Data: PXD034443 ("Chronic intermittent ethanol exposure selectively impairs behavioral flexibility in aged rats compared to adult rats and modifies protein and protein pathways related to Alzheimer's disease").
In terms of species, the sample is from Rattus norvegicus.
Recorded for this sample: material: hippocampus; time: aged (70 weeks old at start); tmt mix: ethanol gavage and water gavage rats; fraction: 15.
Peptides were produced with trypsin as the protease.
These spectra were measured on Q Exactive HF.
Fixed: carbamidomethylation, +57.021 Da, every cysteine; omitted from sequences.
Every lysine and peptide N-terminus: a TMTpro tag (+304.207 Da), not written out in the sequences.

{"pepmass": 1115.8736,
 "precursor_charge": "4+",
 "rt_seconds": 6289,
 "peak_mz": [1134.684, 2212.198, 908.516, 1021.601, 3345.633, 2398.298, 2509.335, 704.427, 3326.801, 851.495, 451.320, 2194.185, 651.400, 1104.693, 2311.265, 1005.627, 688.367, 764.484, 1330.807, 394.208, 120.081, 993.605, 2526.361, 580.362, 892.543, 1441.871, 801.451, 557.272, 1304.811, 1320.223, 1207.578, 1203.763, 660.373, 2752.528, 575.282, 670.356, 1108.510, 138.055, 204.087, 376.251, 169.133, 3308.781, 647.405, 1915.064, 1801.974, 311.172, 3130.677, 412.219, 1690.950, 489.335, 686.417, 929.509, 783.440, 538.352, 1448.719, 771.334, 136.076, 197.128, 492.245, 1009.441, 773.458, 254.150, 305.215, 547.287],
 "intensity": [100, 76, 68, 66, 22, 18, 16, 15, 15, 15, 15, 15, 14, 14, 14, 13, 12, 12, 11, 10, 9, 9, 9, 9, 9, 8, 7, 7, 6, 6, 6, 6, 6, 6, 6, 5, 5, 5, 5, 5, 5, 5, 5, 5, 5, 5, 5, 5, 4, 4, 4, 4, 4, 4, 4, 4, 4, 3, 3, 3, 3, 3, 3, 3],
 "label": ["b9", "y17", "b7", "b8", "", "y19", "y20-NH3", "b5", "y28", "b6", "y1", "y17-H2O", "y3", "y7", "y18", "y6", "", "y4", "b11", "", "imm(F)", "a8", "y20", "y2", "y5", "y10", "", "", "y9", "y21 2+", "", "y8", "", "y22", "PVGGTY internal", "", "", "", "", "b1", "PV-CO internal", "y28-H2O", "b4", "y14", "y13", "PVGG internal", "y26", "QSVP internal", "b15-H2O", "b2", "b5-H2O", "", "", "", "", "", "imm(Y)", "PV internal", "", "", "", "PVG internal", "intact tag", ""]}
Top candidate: ALGTGFGIIPVGGTYLIQSVPAELNMDHTVVLQLAEK
Confidence: secure, 99%
Mods: only the fixed ones
Intensity explained: 84%
Backbone bonds with an ion: 27 of 36
From protein: Vacuolar-sorting protein SNF8 (Snf8, Q5RK19)
Location: 153-189
Precursor neutral mass: 4459.465 Da
Order taken from the database: G3-T4, P10-V11, G12-Y15, P21-E23, N25-D27